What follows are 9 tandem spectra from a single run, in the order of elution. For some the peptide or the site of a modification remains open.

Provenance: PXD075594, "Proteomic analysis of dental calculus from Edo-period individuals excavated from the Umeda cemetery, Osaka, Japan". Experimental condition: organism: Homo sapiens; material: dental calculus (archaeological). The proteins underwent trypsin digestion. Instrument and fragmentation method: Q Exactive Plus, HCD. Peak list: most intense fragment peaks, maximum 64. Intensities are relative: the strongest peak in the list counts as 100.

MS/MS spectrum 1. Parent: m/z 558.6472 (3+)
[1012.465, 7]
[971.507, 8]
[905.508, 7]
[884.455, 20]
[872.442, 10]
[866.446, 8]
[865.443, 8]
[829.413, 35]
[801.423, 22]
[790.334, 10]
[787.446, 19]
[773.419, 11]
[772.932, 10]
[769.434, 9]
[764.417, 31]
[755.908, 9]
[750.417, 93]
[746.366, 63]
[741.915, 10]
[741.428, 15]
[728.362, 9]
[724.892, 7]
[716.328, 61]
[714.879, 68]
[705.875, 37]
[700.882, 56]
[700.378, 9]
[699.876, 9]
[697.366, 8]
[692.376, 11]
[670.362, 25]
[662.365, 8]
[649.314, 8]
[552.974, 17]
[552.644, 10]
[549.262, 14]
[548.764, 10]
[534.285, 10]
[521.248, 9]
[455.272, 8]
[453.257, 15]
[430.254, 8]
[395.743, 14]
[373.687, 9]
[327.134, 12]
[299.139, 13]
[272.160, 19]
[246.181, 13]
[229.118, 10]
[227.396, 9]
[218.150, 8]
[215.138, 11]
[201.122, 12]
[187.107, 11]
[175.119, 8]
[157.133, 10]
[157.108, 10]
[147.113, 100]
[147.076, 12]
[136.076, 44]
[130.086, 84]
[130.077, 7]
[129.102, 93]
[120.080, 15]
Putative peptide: RQAVTNVDRTISSVK
Estimated confidence: about even, 55%
Close rivals: RQAVTNVDRTLSSVK (less likely, 30%)
Matched peaks for the leading candidate:
ion	m/z
y(1)	147.11
y(1)-18	129.10
y(14)-18^2+	750.42
y(1)-17	130.09
b(13)^2+	714.88
b(13)-18^2+	705.88
b(14)^2+	764.42
b(6)	670.36
b(8)	884.46
internal AVT	272.16
precursor-17^3+	552.97
y(8)^2+	453.26
y(7)^2+	395.74
y(2)	246.18
internal VT	201.12
internal TI	215.14
internal SV	187.11
precursor-18^3+	552.64
b(14)-17^2+	755.91
b(7)	769.43
b(12)-18^2+	662.37
b(8)-18	866.45
b(4)	455.27
y(8)	905.51

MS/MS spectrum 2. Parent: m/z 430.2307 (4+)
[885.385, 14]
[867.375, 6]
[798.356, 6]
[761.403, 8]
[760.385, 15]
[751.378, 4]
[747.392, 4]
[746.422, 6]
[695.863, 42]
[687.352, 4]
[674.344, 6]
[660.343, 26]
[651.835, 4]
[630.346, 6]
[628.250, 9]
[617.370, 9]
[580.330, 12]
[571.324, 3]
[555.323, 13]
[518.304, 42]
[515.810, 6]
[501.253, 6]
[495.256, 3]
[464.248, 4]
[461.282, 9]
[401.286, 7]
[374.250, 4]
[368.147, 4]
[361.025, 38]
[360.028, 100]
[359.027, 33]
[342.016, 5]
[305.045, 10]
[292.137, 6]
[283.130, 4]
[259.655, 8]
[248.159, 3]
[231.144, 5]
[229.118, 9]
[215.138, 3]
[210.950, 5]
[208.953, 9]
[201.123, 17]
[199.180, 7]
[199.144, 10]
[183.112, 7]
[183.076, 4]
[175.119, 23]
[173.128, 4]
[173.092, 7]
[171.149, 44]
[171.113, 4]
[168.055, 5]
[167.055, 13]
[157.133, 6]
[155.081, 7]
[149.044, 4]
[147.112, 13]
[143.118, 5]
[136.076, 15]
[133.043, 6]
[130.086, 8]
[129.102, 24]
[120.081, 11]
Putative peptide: VVEAC(cam)ERLGSVGSARK
Estimated confidence: almost certain, 99%
Matched peaks:
ion	m/z
a(2)	171.15
y(5)	518.30
y(13)^2+	695.86
y(12)^2+	660.34
y(1)-18	129.10
y(14)^2+	760.39
y(1)	147.11
y(11)^2+	580.33
b(2)	199.14
y(4)	461.28
y(6)	617.37
y(5)^2+	259.66
y(1)-17	130.09
y(10)^2+	515.81
imm. C(cam)	133.04
y(4)^2+	231.14
y(14)-18^2+	751.38
y(3)	374.25
y(12)-17^2+	651.84
y(13)^3+	464.25
y(13)-17^2+	687.35
y(11)-18^2+	571.32

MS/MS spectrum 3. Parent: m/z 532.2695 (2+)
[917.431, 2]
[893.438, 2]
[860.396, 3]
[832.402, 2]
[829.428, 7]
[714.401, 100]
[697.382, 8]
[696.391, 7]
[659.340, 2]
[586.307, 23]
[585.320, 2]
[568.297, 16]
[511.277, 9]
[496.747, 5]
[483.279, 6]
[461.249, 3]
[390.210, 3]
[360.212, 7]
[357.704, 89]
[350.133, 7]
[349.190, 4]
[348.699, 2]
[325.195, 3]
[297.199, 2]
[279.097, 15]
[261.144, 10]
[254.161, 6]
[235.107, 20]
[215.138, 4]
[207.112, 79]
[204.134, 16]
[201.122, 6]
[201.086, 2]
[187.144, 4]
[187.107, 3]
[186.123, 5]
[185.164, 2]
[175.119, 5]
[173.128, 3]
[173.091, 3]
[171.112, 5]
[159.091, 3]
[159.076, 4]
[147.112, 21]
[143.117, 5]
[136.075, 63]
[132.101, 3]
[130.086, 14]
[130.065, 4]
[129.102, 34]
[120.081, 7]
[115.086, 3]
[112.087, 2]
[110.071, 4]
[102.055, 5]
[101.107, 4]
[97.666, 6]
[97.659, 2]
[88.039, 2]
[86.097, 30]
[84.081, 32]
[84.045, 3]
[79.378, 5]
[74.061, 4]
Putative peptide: AYDPRAWGK
Estimated confidence: almost certain, 99%
Matched peaks:
ion	m/z
y(6)	714.40
y(6)^2+	357.70
a(2)	207.11
imm. Y	136.08
y(1)-18	129.10
imm. K-17	84.08
y(1)	147.11
b(2)	235.11
internal PRAWG	568.30
y(2)	204.13
internal YD	279.10
y(1)-17	130.09
internal PRAW	511.28
b(3)	350.13
y(7)	829.43
internal PR	254.16
y(2)-18	186.12
y(8)^2+	496.75
y(6)-17^2+	349.19
imm. K	101.11
y(2)-17	187.11
internal PRA	325.20
b(7)	860.40
y(4)	461.25
y(3)	390.21
imm. W	159.09
b(8)	917.43
a(7)	832.40
imm. D	88.04
imm. R-17	112.09

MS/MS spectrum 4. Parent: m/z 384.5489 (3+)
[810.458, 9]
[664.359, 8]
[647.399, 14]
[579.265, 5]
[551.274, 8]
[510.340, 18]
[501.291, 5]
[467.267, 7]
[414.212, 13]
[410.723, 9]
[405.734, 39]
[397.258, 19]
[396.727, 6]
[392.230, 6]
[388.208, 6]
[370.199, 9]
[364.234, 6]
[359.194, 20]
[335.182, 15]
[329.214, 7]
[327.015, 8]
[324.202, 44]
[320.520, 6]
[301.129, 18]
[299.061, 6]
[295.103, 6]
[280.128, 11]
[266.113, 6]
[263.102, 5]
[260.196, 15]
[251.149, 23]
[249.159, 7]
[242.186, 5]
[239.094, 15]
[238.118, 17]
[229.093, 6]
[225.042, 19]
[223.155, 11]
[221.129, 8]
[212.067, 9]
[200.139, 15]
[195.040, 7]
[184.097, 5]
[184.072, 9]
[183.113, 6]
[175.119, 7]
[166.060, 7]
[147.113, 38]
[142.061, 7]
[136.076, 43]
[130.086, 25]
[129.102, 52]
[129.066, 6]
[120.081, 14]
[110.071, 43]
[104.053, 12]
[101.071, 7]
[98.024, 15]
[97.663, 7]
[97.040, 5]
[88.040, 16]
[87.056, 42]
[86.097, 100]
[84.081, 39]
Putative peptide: NNIYHIHIK
Estimated confidence: almost certain, 99%
Matched peaks:
ion	m/z
imm. L/I	86.10
y(1)-18	129.10
y(5)^2+	324.20
imm. H	110.07
imm. Y	136.08
a(1)	87.06
imm. K-17	84.08
y(6)^2+	405.73
y(1)	147.11
y(1)-17	130.09
internal HI	251.15
y(3)	397.26
y(4)	510.34
internal YH	301.13
y(2)	260.20
y(5)	647.40
internal IYH	414.21
internal HI-28	223.16
b(2)-17	212.07
y(6)	810.46
internal YHIH	551.27
internal HIH	388.21
b(2)	229.09
internal IHI	364.23
y(2)-18	242.19
internal HIHI	501.29

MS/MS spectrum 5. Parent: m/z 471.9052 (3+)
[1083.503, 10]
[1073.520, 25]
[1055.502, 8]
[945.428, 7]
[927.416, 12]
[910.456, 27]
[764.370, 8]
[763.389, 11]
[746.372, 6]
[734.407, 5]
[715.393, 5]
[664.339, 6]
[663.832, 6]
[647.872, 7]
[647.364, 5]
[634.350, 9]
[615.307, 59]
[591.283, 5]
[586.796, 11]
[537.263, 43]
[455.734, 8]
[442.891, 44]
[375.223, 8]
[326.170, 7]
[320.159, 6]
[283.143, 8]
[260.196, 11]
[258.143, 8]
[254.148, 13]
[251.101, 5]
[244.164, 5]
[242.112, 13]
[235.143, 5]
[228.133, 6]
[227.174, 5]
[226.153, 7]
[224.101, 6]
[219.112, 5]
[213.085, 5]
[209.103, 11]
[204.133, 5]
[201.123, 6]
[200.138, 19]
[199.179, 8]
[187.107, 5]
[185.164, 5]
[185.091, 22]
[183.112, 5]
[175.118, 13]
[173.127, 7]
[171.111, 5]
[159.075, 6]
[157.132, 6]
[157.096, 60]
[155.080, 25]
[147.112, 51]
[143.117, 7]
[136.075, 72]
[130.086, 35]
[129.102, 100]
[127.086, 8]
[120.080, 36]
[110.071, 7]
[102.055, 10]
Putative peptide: SPGVYFERTTEK
Estimated confidence: almost certain, 99%
Matched peaks:
ion	m/z
y(1)-18	129.10
imm. Y	136.08
a(2)	157.10
y(10)^2+	615.31
y(1)	147.11
y(11)^3+	442.89
y(8)^2+	537.26
imm. F	120.08
y(1)-17	130.09
y(7)	910.46
y(8)	1073.52
internal PG	155.08
b(2)	185.09
internal PGV	254.15
b(3)	242.11
y(6)	763.39
y(9)^2+	586.80
imm. E	102.06
y(5)	634.35
y(8)-18	1055.50
y(7)^2+	455.73
internal PG-28	127.09
y(2)-18	258.14
b(3)-18	224.10
y(11)^2+ iso1	664.34
y(11)^2+	663.83
internal GVY	320.16

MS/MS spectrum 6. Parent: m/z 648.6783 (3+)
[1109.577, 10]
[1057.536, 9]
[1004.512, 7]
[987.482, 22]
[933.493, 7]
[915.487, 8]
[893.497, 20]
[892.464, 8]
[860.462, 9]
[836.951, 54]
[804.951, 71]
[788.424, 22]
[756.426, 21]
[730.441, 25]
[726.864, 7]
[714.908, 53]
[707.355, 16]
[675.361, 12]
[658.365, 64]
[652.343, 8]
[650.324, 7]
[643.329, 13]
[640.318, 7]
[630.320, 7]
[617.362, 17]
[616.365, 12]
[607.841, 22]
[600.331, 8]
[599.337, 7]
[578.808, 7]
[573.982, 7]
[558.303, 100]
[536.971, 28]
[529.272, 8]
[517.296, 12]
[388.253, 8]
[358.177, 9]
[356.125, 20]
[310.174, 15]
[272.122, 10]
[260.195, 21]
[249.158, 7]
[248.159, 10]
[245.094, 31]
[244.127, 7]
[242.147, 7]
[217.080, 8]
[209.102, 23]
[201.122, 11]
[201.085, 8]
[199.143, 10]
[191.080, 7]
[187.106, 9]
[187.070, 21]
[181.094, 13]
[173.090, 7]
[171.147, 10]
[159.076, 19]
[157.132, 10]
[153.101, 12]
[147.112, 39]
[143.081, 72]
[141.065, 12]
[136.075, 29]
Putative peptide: AAEPM(ox)ITSQRQVVEQLK
Estimated confidence: almost certain, 99%
Matched peaks:
ion	m/z
y(14)^3+	558.30
b(2)	143.08
y(14)-64^2+	804.95
y(11)^2+	658.37
y(14)^2+	836.95
y(12)^2+	714.91
y(1)	147.11
y(13)^2+	788.42
y(10)^2+	607.84
y(13)-64^2+	756.43
y(2)	260.20
y(5)	616.37
y(4)	517.30
b(3)	272.12
internal PM(ox)I	358.18
y(15)-18^2+	892.46
y(3)	388.25
a(3)	244.13
y(5)-17	599.34

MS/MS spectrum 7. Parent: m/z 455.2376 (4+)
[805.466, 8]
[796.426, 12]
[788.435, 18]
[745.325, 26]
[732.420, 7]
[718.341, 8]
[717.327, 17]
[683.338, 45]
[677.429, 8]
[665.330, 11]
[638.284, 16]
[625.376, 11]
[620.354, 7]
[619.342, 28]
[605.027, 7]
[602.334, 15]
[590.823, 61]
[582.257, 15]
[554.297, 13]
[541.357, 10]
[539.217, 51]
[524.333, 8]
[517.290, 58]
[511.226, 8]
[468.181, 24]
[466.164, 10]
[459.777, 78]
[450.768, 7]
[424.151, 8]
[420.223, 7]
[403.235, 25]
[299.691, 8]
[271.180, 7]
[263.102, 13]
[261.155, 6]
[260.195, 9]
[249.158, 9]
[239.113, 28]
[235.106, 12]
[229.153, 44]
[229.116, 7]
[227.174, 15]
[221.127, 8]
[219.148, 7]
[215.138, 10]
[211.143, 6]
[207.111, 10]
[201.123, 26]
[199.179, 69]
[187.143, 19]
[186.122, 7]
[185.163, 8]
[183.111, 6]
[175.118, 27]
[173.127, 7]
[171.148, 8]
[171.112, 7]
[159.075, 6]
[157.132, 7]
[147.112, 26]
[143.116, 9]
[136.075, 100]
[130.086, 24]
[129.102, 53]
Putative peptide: THNDAVFDIYTPRIR
Estimated confidence: almost certain, 99%
Matched peaks:
ion	m/z
imm. Y	136.08
y(7)^2+	459.78
y(9)^2+	590.82
y(8)^2+	517.29
b(5)	539.22
b(2)	239.11
y(1)	175.12
internal DI-28	201.12
y(6)^2+	403.24
b(4)	468.18
y(6)-17	788.44
b(6)	638.28
internal FD	263.10
internal FD-28	235.11
y(5)-17	625.38
y(4)	541.36
internal AV-28	143.12
y(6)	805.47
a(5)	511.23
y(4)-17	524.33
internal AV	171.11
internal DI	229.12
y(7)-18^2+	450.77
y(4)^2+	271.18

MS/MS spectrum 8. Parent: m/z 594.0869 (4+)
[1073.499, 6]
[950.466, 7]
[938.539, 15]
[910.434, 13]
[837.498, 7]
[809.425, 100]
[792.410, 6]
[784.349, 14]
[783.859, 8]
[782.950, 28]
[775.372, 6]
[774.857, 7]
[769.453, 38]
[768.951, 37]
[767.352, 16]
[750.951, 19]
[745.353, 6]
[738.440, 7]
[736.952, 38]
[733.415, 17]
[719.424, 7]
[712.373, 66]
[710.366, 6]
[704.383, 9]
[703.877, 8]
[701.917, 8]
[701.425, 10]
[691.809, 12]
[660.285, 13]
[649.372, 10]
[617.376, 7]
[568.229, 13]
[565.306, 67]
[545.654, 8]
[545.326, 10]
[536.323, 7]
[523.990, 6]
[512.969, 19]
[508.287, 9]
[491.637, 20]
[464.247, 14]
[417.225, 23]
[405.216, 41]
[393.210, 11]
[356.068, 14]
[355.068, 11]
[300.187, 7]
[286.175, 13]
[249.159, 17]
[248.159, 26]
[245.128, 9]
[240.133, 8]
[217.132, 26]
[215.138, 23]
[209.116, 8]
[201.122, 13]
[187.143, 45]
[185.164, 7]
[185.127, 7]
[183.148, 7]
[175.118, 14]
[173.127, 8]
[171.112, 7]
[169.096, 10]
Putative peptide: RLM(ox)PLTVDRAKPAVPFGGIYR
Estimated confidence: highly likely, 90%
Matched peaks:
ion	m/z
y(7)	809.43
y(5)	565.31
y(6)	712.37
y(7)^2+	405.22
b(14)^2+	782.95
b(3)	417.23
b(13)^2+	733.42
y(1)	175.12
b(11)^2+	649.37
y(4)	508.29
b(3)^2+	209.12

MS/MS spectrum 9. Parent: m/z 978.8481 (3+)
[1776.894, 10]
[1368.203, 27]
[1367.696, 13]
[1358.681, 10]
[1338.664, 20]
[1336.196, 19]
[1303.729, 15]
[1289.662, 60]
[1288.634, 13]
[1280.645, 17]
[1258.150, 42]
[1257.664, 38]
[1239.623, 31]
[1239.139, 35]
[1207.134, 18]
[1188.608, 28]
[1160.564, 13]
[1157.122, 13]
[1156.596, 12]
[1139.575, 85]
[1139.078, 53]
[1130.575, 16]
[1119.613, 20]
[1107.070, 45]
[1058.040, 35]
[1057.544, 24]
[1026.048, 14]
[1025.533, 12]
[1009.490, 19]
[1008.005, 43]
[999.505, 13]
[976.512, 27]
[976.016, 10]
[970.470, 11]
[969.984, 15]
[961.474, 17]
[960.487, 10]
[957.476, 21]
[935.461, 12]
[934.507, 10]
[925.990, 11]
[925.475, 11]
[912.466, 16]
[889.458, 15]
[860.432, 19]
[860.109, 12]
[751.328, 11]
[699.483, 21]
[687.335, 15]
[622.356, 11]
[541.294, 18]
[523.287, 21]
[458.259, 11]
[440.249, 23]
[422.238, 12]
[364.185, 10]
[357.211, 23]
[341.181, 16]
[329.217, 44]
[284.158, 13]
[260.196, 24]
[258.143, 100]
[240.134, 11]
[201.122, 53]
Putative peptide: SLGVTTVYVTHDQTEALTM(ox)GDRIAVLK
Estimated confidence: almost certain, 99%
Matched peaks:
ion	m/z
b(3)	258.14
y(20)^2+ iso1	1139.58
y(23)^2+	1289.66
y(20)^2+	1139.08
b(2)	201.12
y(20)-64^2+	1107.07
a(4)	329.22
y(18)^2+	1008.01
y(23)-64^2+	1257.66
y(22)^2+	1239.14
y(19)^2+ iso1	1058.04
y(21)^2+	1188.61
y(25)^2+ iso1	1368.20
y(2)	260.20
y(19)^2+	1057.54
b(4)	357.21
b(5)-18	440.25
y(17)^2+	957.48
y(6)	699.48
y(10)	1119.61
y(22)-64^2+	1207.13
b(6)-18	541.29
y(23)-18^2+	1280.65
y(20)-17^2+	1130.58
y(12)	1303.73
b(24)^2+	1288.63
y(25)^2+	1367.70
y(18)-17^2+	999.51
b(3)-18	240.13
b(5)	458.26
y(18)-64^2+	976.02
y(16)	1776.89
y(25)-18^2+	1358.68
internal TVY	364.19